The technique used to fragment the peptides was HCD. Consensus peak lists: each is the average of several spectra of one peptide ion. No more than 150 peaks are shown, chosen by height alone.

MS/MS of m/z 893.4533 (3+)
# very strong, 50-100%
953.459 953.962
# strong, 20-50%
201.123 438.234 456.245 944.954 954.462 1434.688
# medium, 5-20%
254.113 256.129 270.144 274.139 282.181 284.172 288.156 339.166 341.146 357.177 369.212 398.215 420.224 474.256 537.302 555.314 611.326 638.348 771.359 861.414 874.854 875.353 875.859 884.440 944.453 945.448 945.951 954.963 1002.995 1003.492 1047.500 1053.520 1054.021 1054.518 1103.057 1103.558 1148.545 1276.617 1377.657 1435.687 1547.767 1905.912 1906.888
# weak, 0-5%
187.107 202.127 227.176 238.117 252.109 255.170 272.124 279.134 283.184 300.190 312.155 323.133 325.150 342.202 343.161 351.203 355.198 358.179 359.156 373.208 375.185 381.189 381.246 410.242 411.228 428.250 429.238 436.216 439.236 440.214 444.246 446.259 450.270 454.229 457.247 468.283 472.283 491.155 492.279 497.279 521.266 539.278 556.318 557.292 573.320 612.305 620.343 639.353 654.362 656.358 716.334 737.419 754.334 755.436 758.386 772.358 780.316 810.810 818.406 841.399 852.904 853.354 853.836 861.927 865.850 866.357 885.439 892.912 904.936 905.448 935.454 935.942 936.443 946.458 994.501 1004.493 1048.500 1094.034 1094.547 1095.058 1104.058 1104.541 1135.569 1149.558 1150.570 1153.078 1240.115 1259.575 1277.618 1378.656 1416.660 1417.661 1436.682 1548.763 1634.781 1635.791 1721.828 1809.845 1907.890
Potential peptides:
1. SLSSVVTVPSSSLGTQTYIC[Carbamidomethyl]NVNHK (confidence 99%)
Bonds covered: 22 of 24; Order not fixed by the main ion series: S1-L2, H24-K25
Peak annotations: 187.107 -> int(SV), 201.123 -> b2, 202.127 -> b2 iso1, 252.109 -> int(NH), 254.113 -> int(PSS-H2O), 256.129 -> int(SSV-H2O), 270.144 -> b3-H2O, 272.124 -> int(PSS), 274.139 -> int(SSV), 282.181 -> int(VVT-H2O), 283.184 -> int(VVT-H2O) iso1, 284.172 -> y2, 288.156 -> b3, 300.190 -> int(VVT), 357.177 -> b4-H2O, 358.179 -> b4-H2O iso1, 359.156 -> int(PSSS), 373.208 -> int(SSVV), 375.185 -> b4, 381.189 -> y3-NH3, 398.215 -> y3, 446.259 -> a5, 456.245 -> b5-H2O, 457.247 -> b5-H2O iso1, 474.256 -> b5, 497.279 -> y4, 555.314 -> b6-H2O, 556.318 -> b6-H2O iso1, 573.320 -> b6, 611.326 -> y5, 656.358 -> b7-H2O, 754.334 -> y6-NH3, 755.436 -> b8-H2O, 771.359 -> y6, 772.358 -> y6 iso1, 852.904 -> y15-NH3++, 861.414 -> y15++, 861.927 -> y15++ iso1, 884.440 -> y7, 885.439 -> y7 iso1, 904.936 -> y16++, 905.448 -> y16++ iso1, 944.453 -> y17-H2O++, 944.954 -> y17-NH3++, 945.448 -> y17-NH3++ iso1, 945.951 -> y17-NH3++ iso2, 946.458 -> y17-NH3++ iso3, 953.459 -> y17++, 953.962 -> y17++ iso1, 954.462 -> y17++ iso2, 954.963 -> y17++ iso3, 1002.995 -> y18++, 1003.492 -> y18++ iso1, 1047.500 -> y8, 1048.500 -> y8 iso1, 1053.520 -> y19++, 1054.021 -> y19++ iso1, 1054.518 -> y19++ iso2, 1094.034 -> y20-H2O++, 1094.547 -> y20-H2O++ iso1, 1095.058 -> y20-H2O++ iso2, 1103.057 -> y20++, 1103.558 -> y20++ iso1, 1104.058 -> y20++ iso2, 1104.541 -> y20++ iso3, 1148.545 -> y9, 1149.558 -> y9 iso1, 1150.570 -> y9 iso2, 1259.575 -> y10-NH3, 1276.617 -> y10, 1277.618 -> y10 iso1, 1377.657 -> y11, 1378.656 -> y11 iso1, 1416.660 -> y12-H2O, 1417.661 -> y12-NH3, 1434.688 -> y12, 1435.687 -> y12 iso1, 1436.682 -> y12 iso2, 1547.767 -> y13, 1548.763 -> y13 iso1, 1634.781 -> y14, 1635.791 -> y14 iso1, 1721.828 -> y15, 1905.912 -> y17, 1906.888 -> y17 iso1, 1907.890 -> y17 iso2